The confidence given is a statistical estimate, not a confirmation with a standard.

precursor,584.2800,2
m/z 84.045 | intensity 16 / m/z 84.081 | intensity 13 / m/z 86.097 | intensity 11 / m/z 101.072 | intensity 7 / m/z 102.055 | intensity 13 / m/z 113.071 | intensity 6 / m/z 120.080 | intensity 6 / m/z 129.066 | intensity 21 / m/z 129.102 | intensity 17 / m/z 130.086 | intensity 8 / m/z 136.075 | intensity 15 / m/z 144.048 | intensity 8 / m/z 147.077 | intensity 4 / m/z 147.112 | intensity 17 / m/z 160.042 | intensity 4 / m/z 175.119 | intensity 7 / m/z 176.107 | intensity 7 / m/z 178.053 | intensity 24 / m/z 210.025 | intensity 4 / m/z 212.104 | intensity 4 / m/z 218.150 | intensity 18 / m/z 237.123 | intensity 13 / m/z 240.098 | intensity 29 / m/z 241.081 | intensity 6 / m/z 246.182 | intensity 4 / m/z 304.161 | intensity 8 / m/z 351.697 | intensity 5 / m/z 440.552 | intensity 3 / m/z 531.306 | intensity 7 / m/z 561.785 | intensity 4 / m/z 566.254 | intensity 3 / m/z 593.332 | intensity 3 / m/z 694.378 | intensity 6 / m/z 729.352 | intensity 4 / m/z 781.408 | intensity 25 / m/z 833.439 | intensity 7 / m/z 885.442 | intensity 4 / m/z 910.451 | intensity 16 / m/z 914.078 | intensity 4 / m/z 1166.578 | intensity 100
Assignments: 147.11 (y1 +K), 218.15 (y2 +A), 593.33 (y5 +DFI), 694.38 (y6 +T), 781.41 (y7 +S), 910.45 (y8 +E), 129.10 (y1-H2O), 130.09 (y1-NH3), 240.10 (b2-H2O), 241.08 (b2-NH3), 102.06 (a1), 84.05 (Imm-E-H2O), 84.08 (Imm-K-NH3), 86.10 (Imm-L/I), 101.07 (Imm-Q), 120.08 (Imm-F)
ID: EQESTDFIAK 99%
Theoretical neutral mass: 1166.5455 Da
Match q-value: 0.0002

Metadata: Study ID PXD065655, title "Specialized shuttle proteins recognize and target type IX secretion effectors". The sample was obtained from Flavobacterium johnsoniae. Experimental condition: strain: CJ1827 (streptomycin-resistant derivative of ATCC 17061); material: cell lysate; medium: Casitone Yeast Extract (CYE); extract: anti-GFP co-immunoprecipitation after DSSO cross-linking. Digestion: trypsin. The mass spectrometer was Q Exactive Plus. Note that fragments of known charge are reported as if singly charged.